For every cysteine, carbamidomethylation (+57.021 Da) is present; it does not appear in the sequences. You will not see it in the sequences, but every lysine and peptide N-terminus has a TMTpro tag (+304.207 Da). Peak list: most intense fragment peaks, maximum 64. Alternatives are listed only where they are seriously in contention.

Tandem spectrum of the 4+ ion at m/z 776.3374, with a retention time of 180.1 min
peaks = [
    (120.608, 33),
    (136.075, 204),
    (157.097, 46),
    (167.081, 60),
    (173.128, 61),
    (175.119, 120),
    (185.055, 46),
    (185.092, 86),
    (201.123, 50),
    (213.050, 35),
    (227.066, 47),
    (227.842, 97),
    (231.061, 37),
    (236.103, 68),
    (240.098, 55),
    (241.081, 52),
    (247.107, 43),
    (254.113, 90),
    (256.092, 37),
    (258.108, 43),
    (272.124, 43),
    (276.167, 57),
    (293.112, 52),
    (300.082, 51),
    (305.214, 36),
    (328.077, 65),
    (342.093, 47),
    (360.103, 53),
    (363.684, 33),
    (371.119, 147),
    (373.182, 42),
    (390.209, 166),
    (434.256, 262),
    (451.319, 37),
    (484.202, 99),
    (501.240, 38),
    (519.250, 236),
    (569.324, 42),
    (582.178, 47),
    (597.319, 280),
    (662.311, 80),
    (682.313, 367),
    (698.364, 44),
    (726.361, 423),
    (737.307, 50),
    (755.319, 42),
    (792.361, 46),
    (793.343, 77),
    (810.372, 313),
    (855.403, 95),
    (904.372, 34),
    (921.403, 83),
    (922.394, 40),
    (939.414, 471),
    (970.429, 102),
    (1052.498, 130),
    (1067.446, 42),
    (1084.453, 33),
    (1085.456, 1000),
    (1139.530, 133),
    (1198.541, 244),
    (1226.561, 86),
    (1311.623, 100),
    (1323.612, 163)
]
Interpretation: EYEEDDILAS(ph)DDPSSIEQYENTR
Conf.: 99%
Runners-up: n/a
Modifications: phosphorylation on S10 | Elemental formula: C121[13C]7H194N29[15N]2O56P | Precursor mass error: +0.2 ppm | Bond coverage: 19 of 22 | Protein: Trimethylguanosine synthase (TGS1, Q96RS0) | Taxon: Homo sapiens | Stretches of unproven order: A9-D12
Annotation: 1085.46 -> b6 | 939.41 -> y7 | 726.36 -> b3 | 682.31 -> y5 | 810.37 -> y6 | 597.32 -> b2 | 434.26 -> b1 | 1198.54 -> b7 | 519.25 -> y4 | 136.08 -> imm. Y | 390.21 -> y3 | 1323.61 -> y11 | 1139.53 -> y9 | 1052.50 -> y8 | 175.12 -> y1 | 970.43 -> b5 | 1311.62 -> b8 | 855.40 -> b4 | 254.11 -> int PSS-18 | 185.09 -> int PS | 1226.56 -> y10 | 921.40 -> y7-18 | 662.31 -> y11^2+ | 793.34 -> y6-17 | 173.13 -> int SI-28 | 167.08 -> int PS-18 | 276.17 -> y2 | 240.10 -> int EQ-18 | 360.10 -> int EDD | 293.11 -> int YE | 201.12 -> int SI | 342.09 -> int EDD-18 | 157.10 -> int PS-28 | 792.36 -> y6-18 | 698.36 -> a3 | 272.12 -> int PSS | 258.11 -> int EQ | 373.18 -> y3-17 | 569.32 -> a2 | 1067.45 -> b6-18 | 922.39 -> y7-17 | 501.24 -> y4-18 | 231.06 -> int DD | 305.21 -> tag ion

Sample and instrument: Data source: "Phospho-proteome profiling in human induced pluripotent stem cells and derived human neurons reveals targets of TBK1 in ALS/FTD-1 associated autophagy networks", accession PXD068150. Species sampled: Homo sapiens. The sample: method: TMTpro 18-plex, Orbitrap HCD MS2. Enzyme used for proteolysis: trypsin. The data were collected using HCD fragmentation.